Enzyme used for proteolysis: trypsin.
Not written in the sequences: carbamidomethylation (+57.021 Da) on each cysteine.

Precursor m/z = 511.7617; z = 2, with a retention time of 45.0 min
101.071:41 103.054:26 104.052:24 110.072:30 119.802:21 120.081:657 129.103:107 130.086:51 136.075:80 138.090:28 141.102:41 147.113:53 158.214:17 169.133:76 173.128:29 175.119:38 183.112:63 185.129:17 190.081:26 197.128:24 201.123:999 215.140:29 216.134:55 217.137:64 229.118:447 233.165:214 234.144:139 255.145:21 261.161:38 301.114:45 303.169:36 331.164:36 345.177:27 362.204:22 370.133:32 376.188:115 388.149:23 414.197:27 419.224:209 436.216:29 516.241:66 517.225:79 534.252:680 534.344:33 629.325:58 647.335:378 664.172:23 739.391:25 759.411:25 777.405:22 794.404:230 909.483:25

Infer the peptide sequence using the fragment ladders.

A precursor at m/z 511.7617 with charge 2+ means a neutral mass of 1021.509 Da.

From the C-terminus, the y series, with water plus one proton (19.018) as its origin:
y1 147.113: +128.095 = K
y2 234.144: +87.031 = S
y3 362.204: +128.060 = Q
y4 419.224: +57.020 = G
y5 534.252: +115.028 = D
y6 647.335: +113.083 = L/I
y7 794.404: +147.069 = F
What is left from the last y ion to MH+: 228.11 = a gap, perhaps D + L/I, or E + V, or M + P

b ladder from the N-terminus, baseline proton = 1.007:
b2 229.118: +228.111 = a gap, perhaps D + L/I, or E + V, or M + P
b3 376.188: +147.070 = F

What the steps support is [228.111 Da]FLDGQSK; they leave the rest open. Any L could be I.

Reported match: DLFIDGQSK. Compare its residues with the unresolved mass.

DL accounts for the 228.111 gap (calc. 228.111).
Whole peptide: calculated 1021.508 Da, measured 1021.509.

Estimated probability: 99%
Fragment matches: a2+ at 201.123, y5+ at 534.252, immonium F at 120.081, b2+ at 229.118, y6+ at 647.335, y7+ at 794.404, LF-CO internal at 233.165, y4+ at 419.224, y2+ at 234.144, b3+ at 376.188, y1-H2O+ at 129.103, y5-NH3+ at 517.225, y5-H2O+ at 516.241, y6-H2O+ at 629.325, y2-H2O+ at 216.134, y1+ at 147.113, y1-NH3+ at 130.086, DGQ internal at 301.114, immonium Q at 101.071, LF internal at 261.161, IDGQ internal at 414.197, y3-NH3+ at 345.177, DGQS internal at 388.149, y3+ at 362.204